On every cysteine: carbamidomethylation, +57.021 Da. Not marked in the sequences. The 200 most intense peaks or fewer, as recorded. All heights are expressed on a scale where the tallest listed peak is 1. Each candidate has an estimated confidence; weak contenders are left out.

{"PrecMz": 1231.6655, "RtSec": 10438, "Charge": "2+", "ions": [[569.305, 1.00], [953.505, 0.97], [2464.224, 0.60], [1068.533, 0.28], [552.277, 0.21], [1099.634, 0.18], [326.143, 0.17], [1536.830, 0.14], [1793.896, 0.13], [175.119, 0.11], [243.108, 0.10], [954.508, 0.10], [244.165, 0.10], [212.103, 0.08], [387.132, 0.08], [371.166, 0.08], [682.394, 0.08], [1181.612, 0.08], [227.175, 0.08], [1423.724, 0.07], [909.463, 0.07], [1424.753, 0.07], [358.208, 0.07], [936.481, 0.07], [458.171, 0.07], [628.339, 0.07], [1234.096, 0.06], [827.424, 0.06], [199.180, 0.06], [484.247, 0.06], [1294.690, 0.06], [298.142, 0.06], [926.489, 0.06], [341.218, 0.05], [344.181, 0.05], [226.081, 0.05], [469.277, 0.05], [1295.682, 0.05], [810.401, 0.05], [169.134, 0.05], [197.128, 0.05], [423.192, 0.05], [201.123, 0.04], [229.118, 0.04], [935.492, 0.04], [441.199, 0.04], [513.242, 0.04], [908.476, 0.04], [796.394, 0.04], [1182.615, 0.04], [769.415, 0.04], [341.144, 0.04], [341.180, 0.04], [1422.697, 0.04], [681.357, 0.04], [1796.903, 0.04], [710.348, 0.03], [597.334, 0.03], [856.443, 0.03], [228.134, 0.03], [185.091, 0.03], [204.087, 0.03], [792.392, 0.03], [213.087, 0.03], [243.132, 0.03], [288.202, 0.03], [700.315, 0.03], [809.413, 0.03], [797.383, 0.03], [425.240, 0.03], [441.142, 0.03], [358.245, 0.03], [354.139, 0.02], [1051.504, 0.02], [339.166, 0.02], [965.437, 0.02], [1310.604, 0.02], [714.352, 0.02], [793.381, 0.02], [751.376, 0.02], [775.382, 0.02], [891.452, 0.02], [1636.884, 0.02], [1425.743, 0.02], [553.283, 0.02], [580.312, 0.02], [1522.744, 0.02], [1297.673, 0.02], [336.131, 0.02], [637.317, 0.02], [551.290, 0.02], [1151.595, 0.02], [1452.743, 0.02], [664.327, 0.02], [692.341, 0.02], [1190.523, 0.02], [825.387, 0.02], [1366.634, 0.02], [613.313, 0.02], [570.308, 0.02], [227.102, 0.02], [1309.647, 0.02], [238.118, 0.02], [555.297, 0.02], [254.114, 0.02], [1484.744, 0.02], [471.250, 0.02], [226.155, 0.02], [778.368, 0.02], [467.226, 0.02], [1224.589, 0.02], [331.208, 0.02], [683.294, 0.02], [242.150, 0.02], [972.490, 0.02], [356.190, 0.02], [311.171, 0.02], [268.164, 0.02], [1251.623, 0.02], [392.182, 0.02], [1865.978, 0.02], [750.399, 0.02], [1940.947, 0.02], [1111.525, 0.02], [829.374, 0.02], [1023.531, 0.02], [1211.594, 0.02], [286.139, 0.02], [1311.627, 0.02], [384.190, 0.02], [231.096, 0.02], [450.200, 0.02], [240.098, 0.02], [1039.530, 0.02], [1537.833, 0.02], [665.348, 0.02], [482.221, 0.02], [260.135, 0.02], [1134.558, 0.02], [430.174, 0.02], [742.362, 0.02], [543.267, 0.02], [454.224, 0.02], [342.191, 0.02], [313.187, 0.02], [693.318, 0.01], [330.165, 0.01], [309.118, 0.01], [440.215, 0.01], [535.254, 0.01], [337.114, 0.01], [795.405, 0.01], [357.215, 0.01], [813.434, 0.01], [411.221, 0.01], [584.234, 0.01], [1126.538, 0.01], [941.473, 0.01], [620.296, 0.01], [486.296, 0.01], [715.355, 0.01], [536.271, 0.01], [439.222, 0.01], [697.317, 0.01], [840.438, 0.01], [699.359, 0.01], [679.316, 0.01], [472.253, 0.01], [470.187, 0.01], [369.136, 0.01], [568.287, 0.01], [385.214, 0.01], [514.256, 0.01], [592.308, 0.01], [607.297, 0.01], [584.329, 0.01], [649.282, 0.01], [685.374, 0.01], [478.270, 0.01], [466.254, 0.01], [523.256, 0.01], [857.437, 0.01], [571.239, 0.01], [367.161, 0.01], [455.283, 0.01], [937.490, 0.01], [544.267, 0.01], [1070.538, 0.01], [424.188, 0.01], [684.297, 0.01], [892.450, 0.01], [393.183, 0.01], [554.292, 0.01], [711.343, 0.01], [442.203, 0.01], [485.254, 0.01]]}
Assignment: LLNQQTEVLELLDPSSLPNNPK (0.99)
Mods: none
Calculated monoisotopic mass: 2461.3064 Da
Error: +4.1 ppm
Intensity explained: 57%
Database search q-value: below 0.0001
Organism: Schistosoma mansoni
Stretches of unproven order: T6-E7, P18-N19, P21-K22
Peak identities:
  569.305 y(5)
  953.505 y(9)
  1068.533 y(10)
  552.277 y(5)-17
  326.143 int PNN
  1536.830 y(14)
  243.108 int NQ
  954.508 y(9) 13C
  244.165 y(2)
  212.103 int PN
  371.166 int NQQ
  682.394 y(6)
  1181.612 y(11)
  227.175 b(2)
  1423.724 y(13)
  909.463 b(8)-17
  358.208 y(3)
  936.481 y(9)-17
  827.424 b(7)
  199.180 a(2)
  484.247 int LNQQ
  1294.690 y(12)
  926.489 b(8)
  341.218 b(3)
  469.277 b(4)
  1295.682 y(12) 13C
  810.401 b(7)-17
  201.123 int SL
  229.118 int EV
  935.492 y(9)-18
  908.476 b(8)-18
  1182.615 y(11) 13C
  769.415 y(7)
  341.180 y(3)-17
  681.357 b(6)-17
  597.334 b(5)
  856.443 y(8)
  228.134 int LN
  185.091 int PS
  213.087 int DP
  243.132 int LE
  809.413 b(7)-18
  1051.504 y(10)-17
  553.283 y(5)-17 13C
  580.312 b(5)-17
  1151.595 b(10)-17
  570.308 y(5) 13C
  226.155 y(2)-18
  356.190 int LNQ
  1865.978 y(17)
  231.096 int TE
  1537.833 y(14) 13C
  665.348 y(6)-17
  330.165 int TEV
  455.283 int VLEL
  937.490 y(9)-17 13C
  485.254 int LNQQ 13C

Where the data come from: This one is from Schistosoma mansoni. Sample conditions: material: male head; time: adult, 45 days after mouse infection; sex: male. Proteolytic enzyme: trypsin.